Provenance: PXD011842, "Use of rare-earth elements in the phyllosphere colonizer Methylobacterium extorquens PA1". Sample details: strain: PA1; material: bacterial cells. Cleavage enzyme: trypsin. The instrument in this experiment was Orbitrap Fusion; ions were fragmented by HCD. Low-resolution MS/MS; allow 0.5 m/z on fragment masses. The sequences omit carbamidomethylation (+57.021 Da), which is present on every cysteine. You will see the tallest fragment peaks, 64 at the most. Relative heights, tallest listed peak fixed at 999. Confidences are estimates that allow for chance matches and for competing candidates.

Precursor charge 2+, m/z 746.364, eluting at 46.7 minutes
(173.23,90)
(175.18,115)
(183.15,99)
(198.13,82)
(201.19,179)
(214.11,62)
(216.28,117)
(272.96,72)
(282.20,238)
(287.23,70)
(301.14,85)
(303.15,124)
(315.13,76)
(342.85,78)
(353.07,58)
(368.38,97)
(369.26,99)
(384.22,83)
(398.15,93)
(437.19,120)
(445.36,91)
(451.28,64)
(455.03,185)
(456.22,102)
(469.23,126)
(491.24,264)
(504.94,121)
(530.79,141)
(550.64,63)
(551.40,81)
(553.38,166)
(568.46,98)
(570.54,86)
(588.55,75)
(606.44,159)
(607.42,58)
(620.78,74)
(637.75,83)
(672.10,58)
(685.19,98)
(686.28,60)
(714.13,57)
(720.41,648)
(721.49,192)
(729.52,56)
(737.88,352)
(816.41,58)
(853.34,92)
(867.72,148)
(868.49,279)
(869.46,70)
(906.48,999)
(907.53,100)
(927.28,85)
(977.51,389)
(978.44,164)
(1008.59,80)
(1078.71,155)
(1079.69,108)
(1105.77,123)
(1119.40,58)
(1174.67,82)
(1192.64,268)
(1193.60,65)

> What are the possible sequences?
LSVNTAWNDSTQR (confidence 99%)

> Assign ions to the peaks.
y7: 906.48
y6: 720.41
y8: 977.51
b8-H2O: 868.49
y10: 1192.64
y4: 491.24
b3-H2O: 282.20
y6 isotope: 721.49
b2: 201.19
y8 isotope: 978.44
y5: 606.44
y2: 303.15
y1: 175.18
y7 isotope: 907.53
b2-H2O: 183.15
b6-H2O: 568.46
a2: 173.23
y10 isotope: 1193.60
y5 isotope: 607.42